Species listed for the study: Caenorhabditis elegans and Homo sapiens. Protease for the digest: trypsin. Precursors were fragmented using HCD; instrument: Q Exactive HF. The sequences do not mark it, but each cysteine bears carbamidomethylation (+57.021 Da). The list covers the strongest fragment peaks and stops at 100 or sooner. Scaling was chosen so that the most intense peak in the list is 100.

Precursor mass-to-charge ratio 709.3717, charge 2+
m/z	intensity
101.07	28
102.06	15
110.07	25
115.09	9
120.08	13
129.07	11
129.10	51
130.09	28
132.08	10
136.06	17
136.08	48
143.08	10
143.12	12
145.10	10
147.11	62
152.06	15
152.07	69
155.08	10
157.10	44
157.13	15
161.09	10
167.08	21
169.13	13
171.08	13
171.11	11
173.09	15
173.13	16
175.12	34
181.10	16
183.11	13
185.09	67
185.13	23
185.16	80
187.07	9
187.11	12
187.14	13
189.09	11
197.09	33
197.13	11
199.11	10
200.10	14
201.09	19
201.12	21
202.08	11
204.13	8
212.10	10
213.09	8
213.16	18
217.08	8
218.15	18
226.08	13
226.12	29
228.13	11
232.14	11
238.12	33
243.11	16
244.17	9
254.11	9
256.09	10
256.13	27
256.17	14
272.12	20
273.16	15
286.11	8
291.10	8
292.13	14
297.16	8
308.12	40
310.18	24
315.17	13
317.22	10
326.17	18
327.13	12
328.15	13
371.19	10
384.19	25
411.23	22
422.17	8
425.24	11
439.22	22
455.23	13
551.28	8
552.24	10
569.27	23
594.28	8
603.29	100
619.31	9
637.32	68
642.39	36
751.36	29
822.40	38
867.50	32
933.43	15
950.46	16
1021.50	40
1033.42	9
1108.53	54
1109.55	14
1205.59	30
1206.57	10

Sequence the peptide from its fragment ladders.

The precursor at m/z 709.3717 with charge 2+ has a neutral mass of 1416.729 Da.

y-ion series, C-terminus onward, starting at 19.018 (water plus a proton):
y1 147.11: +128.09 = K
y2 310.18: +163.07 = Y
y3 411.23: +101.05 = T
y5 637.32: +226.09 = tentatively E + P, order unknown
y6 751.36: +114.04 = N
y7 822.40: +71.04 = A
y8 950.46: +128.06 = Q
y9 1021.50: +71.04 = A
y10 1108.53: +87.03 = S
y11 1205.59: +97.06 = P
From the last y ion up to MH+: 212.15 = tentatively L/I + V, order unknown

Partial sequence: <212.15>PSAQAN<226.09>TYK.

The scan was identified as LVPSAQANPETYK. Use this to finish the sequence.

212.15 Da is LV, whose residues add up to 212.152.
226.09 Da is PE, whose residues add up to 226.095.
Whole peptide: calculated 1416.725 Da, measured 1416.729.

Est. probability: 99%
Fragment ions:
| m/z | ion |
|---|---|
| 147.11 | y1 |
| 310.18 | y2 |
| 411.23 | y3 |
| 637.32 | y5 |
| 751.36 | y6 |
| 822.40 | y7 |
| 950.46 | y8 |
| 1021.50 | y9 |
| 1108.53 | y10 |
| 1205.59 | y11 |
| 603.29 | y11^2+ |
| 213.16 | b2 |
| 129.10 | y1-H2O |
| 130.09 | y1-NH3 |
| 619.31 | y5-H2O |
| 933.43 | y8-NH3 |
| 594.28 | y11-H2O^2+ |
| 185.16 | a2 |
| 238.12 | internal-PSA-H2O |
| 256.13 | internal-PSA |
| 328.15 | internal-PET |
| 384.19 | internal-PSAQ |
| 455.23 | internal-PSAQA |
| 569.27 | internal-PSAQAN |
| 101.07 | imm. Q |
| 102.06 | imm. E |
| 136.08 | imm. Y |